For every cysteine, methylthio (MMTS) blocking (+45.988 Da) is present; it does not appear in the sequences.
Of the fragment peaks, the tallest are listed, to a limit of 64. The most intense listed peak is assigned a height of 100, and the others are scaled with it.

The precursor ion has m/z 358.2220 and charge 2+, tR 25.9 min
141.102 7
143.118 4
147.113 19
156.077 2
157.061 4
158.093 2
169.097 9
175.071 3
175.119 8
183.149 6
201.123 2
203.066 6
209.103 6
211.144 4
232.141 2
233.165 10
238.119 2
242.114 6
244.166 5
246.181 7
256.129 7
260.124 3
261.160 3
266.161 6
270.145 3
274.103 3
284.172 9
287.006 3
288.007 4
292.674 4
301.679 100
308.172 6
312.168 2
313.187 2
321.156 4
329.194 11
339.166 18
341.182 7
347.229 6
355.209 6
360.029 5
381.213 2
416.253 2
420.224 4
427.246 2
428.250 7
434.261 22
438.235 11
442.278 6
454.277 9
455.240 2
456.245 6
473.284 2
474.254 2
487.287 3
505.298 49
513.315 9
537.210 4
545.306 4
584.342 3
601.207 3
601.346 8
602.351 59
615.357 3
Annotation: {"301.679": "y6²⁺", "602.351": "y6", "505.298": "y5", "434.261": "y4", "147.113": "y1", "169.097": "internal PA", "256.129": "internal PAS", "141.102": "internal PA-CO", "246.181": "y2", "242.114": "internal AST-H2O", "456.245": "internal PASTV", "183.149": "a2", "347.229": "y3", "211.144": "b2", "292.674": "y6-H2O²⁺", "584.342": "y6-H2O", "487.287": "y5-H2O", "260.124": "internal AST", "238.119": "internal PAS-H2O", "201.123": "internal TV", "416.253": "y4-H2O"}
Best hit: LPASTVK
Certainty: moderate
Next best: LPASSIK (very weak)
Another sequence also explains some of the peaks.
Observed mass: 714.429 Da

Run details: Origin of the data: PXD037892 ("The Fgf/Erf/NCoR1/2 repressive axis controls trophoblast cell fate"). The sample comes from Mus musculus. The sample: strain: TSGFP trophoblast stem cell line; material: trophoblast stem cells; genotype: Tbl1x-3xFlag overexpression; treatment: PD0325901; dose: 3 µM; extract: anti-FLAG co-immunoprecipitation of nuclear extract, on-bead digest; method: Orbitrap Fusion Lumos. Protein cleavage by trypsin. MS/MS fragmentation: HCD.